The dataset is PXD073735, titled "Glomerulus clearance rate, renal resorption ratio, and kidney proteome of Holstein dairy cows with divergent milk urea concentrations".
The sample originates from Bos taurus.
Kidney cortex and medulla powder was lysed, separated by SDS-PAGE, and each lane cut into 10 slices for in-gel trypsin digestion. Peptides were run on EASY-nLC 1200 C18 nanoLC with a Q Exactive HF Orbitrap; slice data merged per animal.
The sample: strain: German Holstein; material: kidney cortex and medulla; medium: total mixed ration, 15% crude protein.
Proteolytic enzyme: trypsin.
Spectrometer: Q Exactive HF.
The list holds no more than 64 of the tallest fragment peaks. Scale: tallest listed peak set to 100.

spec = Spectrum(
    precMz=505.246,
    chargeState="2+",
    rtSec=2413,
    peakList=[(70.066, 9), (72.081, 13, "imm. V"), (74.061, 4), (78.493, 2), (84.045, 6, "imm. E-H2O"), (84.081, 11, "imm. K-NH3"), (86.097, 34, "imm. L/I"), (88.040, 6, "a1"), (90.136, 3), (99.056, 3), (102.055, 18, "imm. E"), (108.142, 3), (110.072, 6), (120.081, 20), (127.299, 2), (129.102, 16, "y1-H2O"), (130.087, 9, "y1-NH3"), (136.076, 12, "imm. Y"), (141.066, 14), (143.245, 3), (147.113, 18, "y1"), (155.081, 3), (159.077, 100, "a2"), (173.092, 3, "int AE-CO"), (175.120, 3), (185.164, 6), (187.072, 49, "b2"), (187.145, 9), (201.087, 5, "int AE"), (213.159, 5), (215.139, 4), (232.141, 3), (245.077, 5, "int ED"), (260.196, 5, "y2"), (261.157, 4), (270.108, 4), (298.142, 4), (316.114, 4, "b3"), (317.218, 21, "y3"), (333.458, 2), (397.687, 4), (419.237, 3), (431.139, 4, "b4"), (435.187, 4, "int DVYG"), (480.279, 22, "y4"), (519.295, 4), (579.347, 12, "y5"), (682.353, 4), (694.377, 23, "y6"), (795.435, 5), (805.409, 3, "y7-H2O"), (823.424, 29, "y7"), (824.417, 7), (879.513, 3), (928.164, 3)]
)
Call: DAEDVYGLK (almost certain, 99%)
Chemical formula: C44H68N10O17
Theoretical neutral mass: 1008.4764 Da
Explained intensity: 74%
Backbone bonds with an ion: 7 of 8
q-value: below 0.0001
Taxon: Bos taurus
Observed mass: 1008.477 Da
Order not fixed by the main ion series: D1-A2